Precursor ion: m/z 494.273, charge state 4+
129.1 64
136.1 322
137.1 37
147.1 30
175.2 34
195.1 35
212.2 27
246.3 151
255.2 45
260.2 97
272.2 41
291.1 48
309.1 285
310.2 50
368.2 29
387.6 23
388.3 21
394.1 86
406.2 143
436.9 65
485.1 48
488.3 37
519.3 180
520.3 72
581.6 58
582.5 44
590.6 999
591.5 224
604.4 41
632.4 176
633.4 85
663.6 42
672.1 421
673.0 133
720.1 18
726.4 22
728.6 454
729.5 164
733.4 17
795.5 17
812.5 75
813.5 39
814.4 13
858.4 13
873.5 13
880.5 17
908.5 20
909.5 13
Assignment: HGNPLLYPNRPSVGTVPR, probability 99%
Modified residues: none; Monoisotopic mass: 1973.0595 Da; Intensity explained: 73%; Bond coverage: 9 of 17; Taxon: Mus musculus; Precursor neutral mass: 1973.063 Da; Order not fixed by the main ion series: H1-G2, P8-R10, P11-V16
Fragment annotation: 136.1 = immonium Y | 175.2 = y1 | 195.1 = b2 | 255.2 = y2-17 | 260.2 = b5^2 | 272.2 = y2 | 291.1 = b3-18 | 309.1 = b3 | 394.1 = y11^3 | 406.2 = b4 | 519.3 = b5 | 520.3 = b5 iso1 | 590.6 = y11^2 | 604.4 = a6 | 632.4 = b6 | 633.4 = b6 iso1 | 672.1 = y12^2 | 728.6 = y13^2 | 795.5 = b7 | 812.5 = y8 | 813.5 = y8 iso1

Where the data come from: This sample is of Mus musculus origin. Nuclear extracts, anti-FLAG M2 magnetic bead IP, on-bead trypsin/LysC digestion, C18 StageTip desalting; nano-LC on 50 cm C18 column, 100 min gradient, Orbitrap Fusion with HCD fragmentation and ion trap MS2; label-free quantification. Sample details: strain: TX1072 female embryonic stem cell line or derived clone; material: embryonic stem cell nuclear extract; extract: anti-FLAG immunoprecipitation, on-bead digest. The protease here was trypsin. Precursors were fragmented using HCD; instrument: Orbitrap Fusion. MS2 resolution: low (0.5 m/z tolerance).